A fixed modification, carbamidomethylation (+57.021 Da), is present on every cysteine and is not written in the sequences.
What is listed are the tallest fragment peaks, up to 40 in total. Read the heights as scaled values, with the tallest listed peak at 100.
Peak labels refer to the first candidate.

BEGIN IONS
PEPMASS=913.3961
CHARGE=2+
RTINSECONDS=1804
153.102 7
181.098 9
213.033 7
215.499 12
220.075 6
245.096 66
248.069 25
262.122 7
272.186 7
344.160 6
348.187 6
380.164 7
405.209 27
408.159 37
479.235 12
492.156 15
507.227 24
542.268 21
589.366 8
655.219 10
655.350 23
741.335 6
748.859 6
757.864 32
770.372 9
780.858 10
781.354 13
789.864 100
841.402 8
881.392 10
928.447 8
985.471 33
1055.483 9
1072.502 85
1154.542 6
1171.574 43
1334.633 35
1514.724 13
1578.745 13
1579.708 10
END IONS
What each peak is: y3 348.187 | y4 405.209 | y5 542.268 | y6 655.350 | y7 770.372 | y8 841.402 | y9 928.447 | y10 985.471 | y11 1072.502 | y12 1171.574 | y13 1334.633 | y14^2 741.335 | y15 1578.745 | y15^2 789.864 | b2 248.069 | b4 492.156 | b5 655.219 | y11-NH3 1055.483 | y12-NH3 1154.542 | y15-CH4SO 1514.724 | y15-CH4SO^2 757.864 | y15-H2O^2 780.858 | y15-NH3^2 781.354 | a2 220.075 | precursor-CH4SO^2 881.392 | internal PM(ox) 245.096 | internal PM(ox)Y 408.159 | internal PM(ox)YV 507.227
Peptide: SCPM(ox)YVSGSADLHGSNK - 99%
Molecular formula: C74H116N22O28S2
Share of listed intensity explained: 88%
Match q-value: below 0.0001
Species: Ectocarpus siliculosus
Observed mass: 1824.778 Da
Order taken from the database: S1-C2, S15-K17

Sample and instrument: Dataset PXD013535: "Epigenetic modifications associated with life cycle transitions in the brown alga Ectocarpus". Organism of origin: Ectocarpus siliculosus. Conditions of this sample: strain: Ec32; material: histones from isolated nuclei; extract: acid-extracted histones, SDS-PAGE gel band, protease digest. The digestion used trypsin. The peptide ions were fragmented by HCD; the mass spectrometer was Q Exactive HF-X.